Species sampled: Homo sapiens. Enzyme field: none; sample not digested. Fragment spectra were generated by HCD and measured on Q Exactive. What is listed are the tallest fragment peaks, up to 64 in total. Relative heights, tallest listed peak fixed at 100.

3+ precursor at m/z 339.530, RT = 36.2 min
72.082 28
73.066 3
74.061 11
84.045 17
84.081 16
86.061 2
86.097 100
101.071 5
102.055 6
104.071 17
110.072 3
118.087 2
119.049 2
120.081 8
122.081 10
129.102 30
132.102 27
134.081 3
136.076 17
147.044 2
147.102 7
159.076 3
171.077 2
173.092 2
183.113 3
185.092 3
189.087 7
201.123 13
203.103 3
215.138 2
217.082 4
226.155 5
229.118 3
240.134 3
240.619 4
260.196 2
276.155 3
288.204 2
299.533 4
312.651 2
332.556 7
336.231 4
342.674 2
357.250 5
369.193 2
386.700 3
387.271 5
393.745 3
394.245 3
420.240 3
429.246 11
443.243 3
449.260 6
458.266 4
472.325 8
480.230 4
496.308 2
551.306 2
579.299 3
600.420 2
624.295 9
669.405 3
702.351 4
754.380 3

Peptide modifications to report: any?
No modifications to list.

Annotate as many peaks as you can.
- a(1), 74.061
- imm. E-H2O, 84.045
- imm. K-NH3, 84.081
- imm. L/I, 86.097
- imm. E, 102.055
- y(1), 132.102
- a(2), 203.103
- y(6)++, 336.231
- b(7)++, 386.700
- y(7)++, 393.745
- b(8)++, 443.243
- y(8)-H2O++, 449.260
- y(8)++, 458.266
- y(4), 472.325
- y(5), 600.420
- b(7)-H2O, 754.380

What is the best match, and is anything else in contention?
TEDAKARLL
Posterior probability: 99%
Close rivals: none

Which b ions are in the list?
b7 and b8.

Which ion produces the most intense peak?
It is imm. L/I at m/z 86.097: the immonium ion of leucine or isoleucine.

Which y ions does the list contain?
y1, y4, y5, y6, y7 and y8.